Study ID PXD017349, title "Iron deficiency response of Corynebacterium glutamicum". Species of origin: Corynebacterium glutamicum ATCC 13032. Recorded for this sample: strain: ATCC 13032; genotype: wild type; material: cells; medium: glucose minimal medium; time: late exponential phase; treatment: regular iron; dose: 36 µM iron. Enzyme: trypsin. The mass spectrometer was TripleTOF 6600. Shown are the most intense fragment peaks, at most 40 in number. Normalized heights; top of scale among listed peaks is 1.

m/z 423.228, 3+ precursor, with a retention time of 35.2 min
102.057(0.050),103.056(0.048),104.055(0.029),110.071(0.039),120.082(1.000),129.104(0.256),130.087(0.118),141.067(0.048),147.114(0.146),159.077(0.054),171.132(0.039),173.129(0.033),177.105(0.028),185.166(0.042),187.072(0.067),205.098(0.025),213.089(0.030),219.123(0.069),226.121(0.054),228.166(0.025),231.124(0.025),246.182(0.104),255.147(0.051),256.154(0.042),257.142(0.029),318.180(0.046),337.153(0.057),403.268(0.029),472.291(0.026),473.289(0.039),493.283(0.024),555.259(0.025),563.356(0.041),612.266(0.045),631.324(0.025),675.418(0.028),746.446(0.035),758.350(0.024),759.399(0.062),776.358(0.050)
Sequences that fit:
#1 FGEENKAFVVK - confident
Mods: none; Calculated mass: 1266.6608 Da; Intensity explained: 68%; Bonds covered: 6 of 10; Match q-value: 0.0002; Precursor neutral mass: 1266.662 Da
Peak identities:
102.057(0.050) "imm. E",103.056(0.048) "?",104.055(0.029) "?",110.071(0.039) "?",120.082(1.000) "imm. F",129.104(0.256) "y1-H2O",130.087(0.118) "y1-NH3",141.067(0.048) "?",147.114(0.146) "y1",159.077(0.054) "internal-GE-CO",171.132(0.039) "?",173.129(0.033) "y3 2+",177.105(0.028) "a2",185.166(0.042) "?",187.072(0.067) "internal-GE",205.098(0.025) "b2",213.089(0.030) "?",219.123(0.069) "?",226.121(0.054) "?",228.166(0.025) "?",231.124(0.025) "?",246.182(0.104) "y2",255.147(0.051) "?",256.154(0.042) "?",257.142(0.029) "?",318.180(0.046) "internal-AFV",337.153(0.057) "?",403.268(0.029) "?",472.291(0.026) "?",473.289(0.039) "?",493.283(0.024) "?",555.259(0.025) "?",563.356(0.041) "y5",612.266(0.045) "?",631.324(0.025) "?",675.418(0.028) "?",746.446(0.035) "?",758.350(0.024) "b7-H2O",759.399(0.062) "?",776.358(0.050) "b7"